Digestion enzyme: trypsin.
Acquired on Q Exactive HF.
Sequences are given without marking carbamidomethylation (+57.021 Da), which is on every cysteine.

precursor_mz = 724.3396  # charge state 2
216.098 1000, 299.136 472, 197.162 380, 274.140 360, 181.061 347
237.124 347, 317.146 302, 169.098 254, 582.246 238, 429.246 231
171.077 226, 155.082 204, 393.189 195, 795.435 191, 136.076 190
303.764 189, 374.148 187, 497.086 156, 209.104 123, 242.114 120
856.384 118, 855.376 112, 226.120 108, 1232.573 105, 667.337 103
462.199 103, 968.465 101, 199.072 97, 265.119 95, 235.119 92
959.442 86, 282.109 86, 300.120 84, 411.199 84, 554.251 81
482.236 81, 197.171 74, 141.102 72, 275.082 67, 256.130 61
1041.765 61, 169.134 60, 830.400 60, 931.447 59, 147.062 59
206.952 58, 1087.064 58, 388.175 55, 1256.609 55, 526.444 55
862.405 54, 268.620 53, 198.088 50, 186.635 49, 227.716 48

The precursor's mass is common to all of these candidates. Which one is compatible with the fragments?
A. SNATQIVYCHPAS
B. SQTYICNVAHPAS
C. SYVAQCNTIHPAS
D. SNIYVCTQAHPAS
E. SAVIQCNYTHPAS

B fits best. Matched b and y ions: 2 for A, 8 for B, 2 for C, 3 for D and 2 for E.

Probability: 0.99
Explained peaks: 216.098: b2+, 299.136: b3-H2O+, 274.140: y3+, 237.124: int TY-CO, 317.146: b3+, 169.098: int PA, 393.189: y4-H2O+, 136.076: imm. Y, 374.148: int CNV, 209.104: int AH, 856.384: y8+ iso1, 855.376: y8+, 1232.573: y11+, 462.199: b4-H2O+, 968.465: y9+, 199.072: b2-NH3+, 265.119: int TY, 235.119: int HP, 300.120: b3-NH3+, 411.199: y4+, 482.236: y5+, 141.102: int PA-CO, 275.082: int CN, 256.130: y3-H2O+, 198.088: b2-H2O+